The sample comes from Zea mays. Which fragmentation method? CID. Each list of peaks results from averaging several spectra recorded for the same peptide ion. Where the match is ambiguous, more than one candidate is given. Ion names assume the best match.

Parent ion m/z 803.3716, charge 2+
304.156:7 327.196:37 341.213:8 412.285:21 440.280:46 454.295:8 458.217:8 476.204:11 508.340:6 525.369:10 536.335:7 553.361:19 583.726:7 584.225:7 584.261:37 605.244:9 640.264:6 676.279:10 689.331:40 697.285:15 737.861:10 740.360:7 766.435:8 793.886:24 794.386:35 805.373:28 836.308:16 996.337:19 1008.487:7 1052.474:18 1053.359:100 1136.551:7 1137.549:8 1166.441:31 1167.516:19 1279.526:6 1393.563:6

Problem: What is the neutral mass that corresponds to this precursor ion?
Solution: A neutral mass of 1604.729 Da follows from (m/z − 1.00728) × 2.

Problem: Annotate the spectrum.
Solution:
  304.156 y2 +ER
  476.204 y4 +GD
  605.244 y5 +E
  676.279 y6 +A
  836.308 y7 +C[Carbamidomethyl]
  996.337 y8 +C[Carbamidomethyl]
  1053.359 y9 +G
  1166.441 y10 +I
  583.726 y10 2+
  1279.526 y11 +L
  640.264 y11 2+
  1393.563 y12 +N
  697.285 y12 2+
  327.196 b3 +LVN
  440.280 b4 +L
  553.361 b5 +I
  536.335 b5-NH3
  412.285 a4
  525.369 a5
  341.213 internal NLI
  584.225 y10 2+ M+1

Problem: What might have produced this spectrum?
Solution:
* LVNLIGC[Carbamidomethyl]C[Carbamidomethyl]AEGDER - high

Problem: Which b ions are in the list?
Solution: b3, b4 and b5.

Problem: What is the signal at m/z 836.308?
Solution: For m/z 836.308, the assignment is y7: the last 7 residues (CAEGDER), charge 1+.

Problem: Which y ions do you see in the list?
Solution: y2, y4, y5, y6, y7, y8, y9, y10, y11 and y12.